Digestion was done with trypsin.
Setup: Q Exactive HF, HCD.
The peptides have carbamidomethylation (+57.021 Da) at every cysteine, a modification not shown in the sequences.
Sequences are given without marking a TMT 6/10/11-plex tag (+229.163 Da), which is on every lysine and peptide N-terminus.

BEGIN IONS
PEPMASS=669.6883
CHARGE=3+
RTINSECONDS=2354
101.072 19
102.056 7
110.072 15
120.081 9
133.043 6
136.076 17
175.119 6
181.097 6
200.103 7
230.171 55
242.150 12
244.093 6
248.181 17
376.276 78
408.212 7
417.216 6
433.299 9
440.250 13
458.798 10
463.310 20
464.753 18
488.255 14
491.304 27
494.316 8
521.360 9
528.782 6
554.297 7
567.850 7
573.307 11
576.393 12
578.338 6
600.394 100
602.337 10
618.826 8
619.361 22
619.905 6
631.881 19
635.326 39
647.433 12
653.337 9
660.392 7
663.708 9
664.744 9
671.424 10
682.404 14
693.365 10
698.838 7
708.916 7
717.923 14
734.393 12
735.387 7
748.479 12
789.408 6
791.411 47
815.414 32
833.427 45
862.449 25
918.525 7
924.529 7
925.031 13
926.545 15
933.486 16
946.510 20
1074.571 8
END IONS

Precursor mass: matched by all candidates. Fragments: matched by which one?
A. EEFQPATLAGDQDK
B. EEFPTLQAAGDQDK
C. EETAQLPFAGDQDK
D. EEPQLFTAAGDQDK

B (EEFPTLQAAGDQDK). Matched b and y ions stand at 8 for A, 12 for B, 7 for C and 9 for D.

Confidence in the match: 0.99
Matched peaks: 376.276 = y1 | 230.171 = tag ion | 791.411 = y5 | 833.427 = b5 | 635.326 = b3 | 815.414 = b5-H2O | 491.304 = y2 | 862.449 = y6 | 619.361 = y3 | 946.510 = b6 | 101.072 = immonium Q | 933.486 = y7 | 488.255 = b2 | 440.250 = internal PTLQ | 734.393 = y4 | 602.337 = y3-NH3 | 120.081 = immonium F | 1074.571 = b7 | 102.056 = immonium E | 200.103 = internal AAG | 244.093 = internal AGD